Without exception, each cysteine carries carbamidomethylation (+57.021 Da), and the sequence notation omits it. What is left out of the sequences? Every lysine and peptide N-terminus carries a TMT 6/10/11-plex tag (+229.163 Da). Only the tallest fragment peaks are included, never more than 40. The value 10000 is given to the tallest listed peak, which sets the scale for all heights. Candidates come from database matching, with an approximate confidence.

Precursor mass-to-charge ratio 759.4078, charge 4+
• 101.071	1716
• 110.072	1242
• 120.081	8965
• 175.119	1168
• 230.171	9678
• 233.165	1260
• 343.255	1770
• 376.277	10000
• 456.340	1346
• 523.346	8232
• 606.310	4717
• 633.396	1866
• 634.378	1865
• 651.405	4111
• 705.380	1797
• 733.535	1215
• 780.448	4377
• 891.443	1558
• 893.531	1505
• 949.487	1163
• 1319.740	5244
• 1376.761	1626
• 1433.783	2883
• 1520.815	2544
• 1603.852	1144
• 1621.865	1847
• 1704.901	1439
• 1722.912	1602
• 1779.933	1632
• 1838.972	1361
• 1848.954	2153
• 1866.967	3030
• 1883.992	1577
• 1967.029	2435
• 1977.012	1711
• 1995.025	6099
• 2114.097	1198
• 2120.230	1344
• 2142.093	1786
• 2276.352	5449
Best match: GFGDVGEAKGGSTTGSQFLEQFK (confidence 99%)
Modified residues: only the fixed ones
Chemical formula: C127[13C]12H215N30[15N]3O42
Calculated monoisotopic mass: 3033.6016 Da
Precursor mass error: +0.2 ppm
Source protein: Ubiquitin-associated protein 2-like (UBAP2L, Q14157)
Precursor neutral mass: 3033.602 Da
Ion assignments:
• 101.071	1716 (imm(Q))
• 110.072	1242 (none)
• 120.081	8965 (imm(F))
• 175.119	1168 (none)
• 230.171	9678 (intact tag)
• 233.165	1260 (none)
• 343.255	1770 (none)
• 376.277	10000 (y1)
• 456.340	1346 (none)
• 523.346	8232 (y2)
• 606.310	4717 (b4)
• 633.396	1866 (y3-18)
• 634.378	1865 (y3-17)
• 651.405	4111 (y3)
• 705.380	1797 (b5)
• 733.535	1215 (none)
• 780.448	4377 (y4)
• 891.443	1558 (b7)
• 893.531	1505 (y5)
• 949.487	1163 (none)
• 1319.740	5244 (b9)
• 1376.761	1626 (b10)
• 1433.783	2883 (b11)
• 1520.815	2544 (b12)
• 1603.852	1144 (b13-18)
• 1621.865	1847 (b13)
• 1704.901	1439 (b14-18)
• 1722.912	1602 (b14)
• 1779.933	1632 (b15)
• 1838.972	1361 (a16)
• 1848.954	2153 (b16-18)
• 1866.967	3030 (b16)
• 1883.992	1577 (none)
• 1967.029	2435 (a17)
• 1977.012	1711 (b17-18)
• 1995.025	6099 (b17)
• 2114.097	1198 (a18)
• 2120.230	1344 (none)
• 2142.093	1786 (b18)
• 2276.352	5449 (none)

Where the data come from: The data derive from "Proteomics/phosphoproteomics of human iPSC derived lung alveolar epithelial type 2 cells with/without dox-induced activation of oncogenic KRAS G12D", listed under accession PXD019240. Source organism: Homo sapiens. Conditions of this sample: strain: iPSC line with NKX2-1 GFP and SFTPC tdTomato reporters; material: iPSC-derived alveolar epithelial type 2 cells; genotype: doxycycline-inducible KRAS G12D in AAVS1; extract: whole proteome; tmt mix: doxycycline vs vehicle. The peptides result from digestion with trypsin. Instrument = Q Exactive HF-X. Multiply charged fragments may be listed at their singly charged m/z, since the data were charge-deconvoluted.